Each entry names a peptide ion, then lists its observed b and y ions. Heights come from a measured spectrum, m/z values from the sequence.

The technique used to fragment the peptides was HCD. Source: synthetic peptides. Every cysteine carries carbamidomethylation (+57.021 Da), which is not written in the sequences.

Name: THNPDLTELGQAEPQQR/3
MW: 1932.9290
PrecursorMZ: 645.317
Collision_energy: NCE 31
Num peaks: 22
175.119 11 y1
239.114 20 b2
264.648 21 y4^2+
303.178 6 y2
353.157 14 b3
431.236 7 y3
454.709 7 b8^2+
511.251 14 b9^2+
528.289 100 y4
565.237 11 b5
639.310 10 b12^2+
657.331 37 y5
678.321 21 b6
728.369 59 y6
779.368 13 b7
856.427 18 y7
908.411 48 b8
913.449 52 y8
1021.495 8 b9
1026.533 8 y9
1078.516 6 b10
1206.575 4 b11

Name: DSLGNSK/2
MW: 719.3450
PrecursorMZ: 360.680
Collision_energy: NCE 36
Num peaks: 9
147.113 49 y1
203.066 15 b2
234.145 78 y2
259.650 1 y5^2+
303.166 2 y6^2+
348.188 17 y3
405.209 100 y4
518.293 24 y5
605.325 4 y6

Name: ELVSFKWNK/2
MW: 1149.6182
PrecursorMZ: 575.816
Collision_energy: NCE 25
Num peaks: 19
147.113 14 y1
243.134 87 b2
261.156 11 y2
342.202 15 b3
361.703 2 y5^2+
405.219 16 y6^2+
429.234 4 b4
445.742 2 b7^2+
447.235 19 y3
454.753 74 y7^2+
511.295 24 y8^2+
575.330 26 y4
704.398 3 b6
722.398 24 y5
809.430 100 y6
890.477 7 b7
908.499 69 y7
1004.520 9 b8
1021.583 1 y8

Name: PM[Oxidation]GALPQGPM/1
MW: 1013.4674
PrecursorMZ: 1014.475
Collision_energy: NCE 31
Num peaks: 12
245.095 8 b2
247.111 5 y2
302.117 7 b3
304.133 13 y3
373.154 32 b4
432.191 4 y4
486.238 26 b5
529.244 100 y5
583.291 2 b6
642.328 11 y6
711.349 7 b7
768.371 5 b8

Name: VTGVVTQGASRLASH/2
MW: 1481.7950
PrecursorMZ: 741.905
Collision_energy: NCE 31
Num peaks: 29
156.077 22 y1
201.123 7 b2
243.109 17 y2
258.145 13 b3
314.146 5 y3
357.213 30 b4
427.230 2 y4
456.282 7 b5
463.744 1 y9^2+
514.268 7 y10^2+
528.793 1 b11^2+
563.802 10 y11^2+
583.331 2 y5
613.336 3 y12^2+
641.847 18 y13^2+
670.363 5 y6
685.388 2 b7
692.371 12 y14^2+
741.400 10 y7
742.409 100 b8
798.422 25 y8
926.480 16 y9
1027.528 40 y10
1056.580 2 b11
1126.596 24 y11
1169.664 3 b12
1240.701 9 b13
1282.686 4 y13
1327.733 11 b14

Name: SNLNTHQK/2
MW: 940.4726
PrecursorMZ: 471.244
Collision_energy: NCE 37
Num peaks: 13
147.113 13 y1
202.082 100 b2
275.171 20 y2
314.164 2 y5^2+
315.166 5 b3
370.706 4 y6^2+
412.230 31 y3
513.278 26 y4
530.257 1 b5
627.321 38 y5
667.316 2 b6
740.405 27 y6
854.448 2 y7

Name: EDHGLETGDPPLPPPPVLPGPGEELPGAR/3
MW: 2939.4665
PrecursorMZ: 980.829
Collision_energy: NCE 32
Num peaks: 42
175.119 2 y1
382.136 3 b3
400.230 7 y4
439.157 4 b4
463.241 8 y9^2+
477.694 1 b9^2+
491.751 2 y10^2+
513.314 7 y5
526.220 4 b10^2+
540.278 26 y11^2+
552.241 7 b5
574.746 8 b11^2+
596.820 5 y12^2+
631.288 4 b12^2+
642.357 4 y6
679.815 6 b13^2+
681.284 8 b6
694.880 2 y14^2+
728.341 2 b14^2+
743.407 57 y15^2+
771.400 1 y7
776.868 2 b15^2+
782.332 3 b7
791.933 36 y16^2+
828.421 2 y8
839.353 2 b8
840.459 100 y17^2+
925.474 5 y9
954.380 55 b9
982.495 6 y10
994.054 5 y20^2+
1051.433 6 b10
1079.548 52 y11
1148.485 3 b11
1192.632 5 y12
1261.570 27 b12
1291.700 2 y13
1358.622 2 b13
1388.753 9 y14
1485.806 15 y15
1582.859 8 y16
1679.911 3 y17

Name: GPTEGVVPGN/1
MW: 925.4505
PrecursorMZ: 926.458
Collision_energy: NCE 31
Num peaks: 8
155.081 10 b2
256.129 18 b3
287.135 100 y3
385.172 31 b4
386.203 56 y4
442.193 10 b5
541.262 84 b6
640.330 87 b7

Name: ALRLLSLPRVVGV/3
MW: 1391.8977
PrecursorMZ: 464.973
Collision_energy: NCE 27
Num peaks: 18
118.086 8 y1
175.108 14 y2
313.703 18 y6^2+
327.719 4 b6^2+
341.230 2 b3
384.261 1 b7^2+
454.314 2 b4
510.837 6 b9^2+
529.346 3 y5
560.372 10 b10^2+
567.398 6 b5
604.896 2 y11^2+
609.906 39 b11^2+
626.398 100 y6
638.417 59 b12^2+
654.430 39 b6
767.514 10 b7
826.515 5 y8

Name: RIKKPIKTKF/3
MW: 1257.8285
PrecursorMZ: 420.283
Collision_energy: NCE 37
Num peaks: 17
166.086 66 y1
263.695 37 b4^2+
270.192 21 b2
294.181 35 y2
312.221 13 b5^2+
367.234 12 y6^2+
395.229 27 y3
398.287 73 b3
432.811 16 b7^2+
483.335 13 b8^2+
523.324 51 y4
526.382 100 b4
547.382 9 b9^2+
636.408 20 y5
733.461 23 y6
736.519 20 b6
864.614 19 b7

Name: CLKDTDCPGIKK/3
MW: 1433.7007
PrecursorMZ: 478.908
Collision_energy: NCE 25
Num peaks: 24
147.113 10 y1
271.687 38 y5^2+
274.122 8 b2
275.208 6 y2
351.702 51 y6^2+
367.163 16 b6^2+
388.292 2 y3
409.215 2 y7^2+
445.313 17 y4
447.178 25 b7^2+
459.739 14 y8^2+
517.244 16 b4
524.215 5 b9^2+
542.366 100 y5
581.300 26 y10^2+
618.292 5 b5
637.842 4 y11^2+
702.397 11 y6
733.319 64 b6
817.424 1 y7
893.349 16 b7
1033.498 2 y9
1047.423 3 b9
1160.507 5 b10